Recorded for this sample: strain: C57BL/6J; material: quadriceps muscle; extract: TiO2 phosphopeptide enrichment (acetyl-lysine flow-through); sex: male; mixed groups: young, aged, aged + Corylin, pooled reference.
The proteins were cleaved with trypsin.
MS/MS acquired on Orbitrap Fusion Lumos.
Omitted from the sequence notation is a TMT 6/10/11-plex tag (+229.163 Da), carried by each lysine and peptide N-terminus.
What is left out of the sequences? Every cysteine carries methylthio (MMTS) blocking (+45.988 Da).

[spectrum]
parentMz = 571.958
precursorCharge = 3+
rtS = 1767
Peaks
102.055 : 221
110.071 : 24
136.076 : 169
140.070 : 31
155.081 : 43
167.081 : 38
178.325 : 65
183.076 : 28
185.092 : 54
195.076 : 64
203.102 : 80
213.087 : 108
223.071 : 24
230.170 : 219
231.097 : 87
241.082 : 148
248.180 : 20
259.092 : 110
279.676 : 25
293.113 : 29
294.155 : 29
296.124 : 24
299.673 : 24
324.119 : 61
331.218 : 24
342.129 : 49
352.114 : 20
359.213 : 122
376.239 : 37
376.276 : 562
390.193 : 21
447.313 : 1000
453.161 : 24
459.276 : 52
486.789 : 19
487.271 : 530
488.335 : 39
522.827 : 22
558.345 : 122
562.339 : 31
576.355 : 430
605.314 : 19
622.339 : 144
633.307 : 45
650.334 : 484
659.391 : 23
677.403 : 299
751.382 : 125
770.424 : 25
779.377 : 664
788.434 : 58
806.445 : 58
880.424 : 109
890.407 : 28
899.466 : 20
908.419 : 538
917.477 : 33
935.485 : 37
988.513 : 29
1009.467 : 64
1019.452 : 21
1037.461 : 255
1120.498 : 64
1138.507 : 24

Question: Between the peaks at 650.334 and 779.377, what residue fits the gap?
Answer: Delta = 129.043; match: glutamate (E) (residue mass 129.043).

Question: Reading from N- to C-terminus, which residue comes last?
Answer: K, that is, lysine.

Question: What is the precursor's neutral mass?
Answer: Neutral mass = 3 × (m/z − 1.00728) = 1712.852 Da.

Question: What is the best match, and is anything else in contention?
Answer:
1. EQYEEETEAK	secure

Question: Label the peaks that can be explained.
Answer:
* 102.06 = immonium E
* 136.08 = immonium Y
* 203.10 = internal-ET-CO
* 213.09 = internal-ET-H2O
* 230.17 = intact tag
* 231.10 = internal-ET
* 241.08 = internal-EE-H2O
* 259.09 = internal-EE
* 279.68 = y3-H2O 2+
* 293.11 = internal-YE
* 331.22 = a1
* 359.21 = b1
* 376.28 = y1
* 447.31 = y2
* 459.28 = a2
* 487.27 = b2
* 558.35 = y3-H2O
* 576.36 = y3
* 622.34 = a3
* 633.31 = b3-NH3
* 650.33 = b3
* 659.39 = y4-H2O
* 677.40 = y4
* 751.38 = a4
* 779.38 = b4
* 788.43 = y5-H2O
* 806.45 = y5
* 880.42 = a5
* 890.41 = b5-H2O
* 908.42 = b5
* 917.48 = y6-H2O
* 935.49 = y6
* 1009.47 = a6
* 1019.45 = b6-H2O
* 1037.46 = b6
* 1120.50 = b7-H2O
* 1138.51 = b7

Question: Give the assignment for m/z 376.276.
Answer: What appears at m/z 376.276 is y1, namely the last residue (K), charge 1+.

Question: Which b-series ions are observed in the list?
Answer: b1, b2, b3, b4, b5, b6 and b7.

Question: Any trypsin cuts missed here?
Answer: Missed cleavages: none.

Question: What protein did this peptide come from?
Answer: Myosin-7 (Myh7, Q91Z83), residues 1345 to 1354.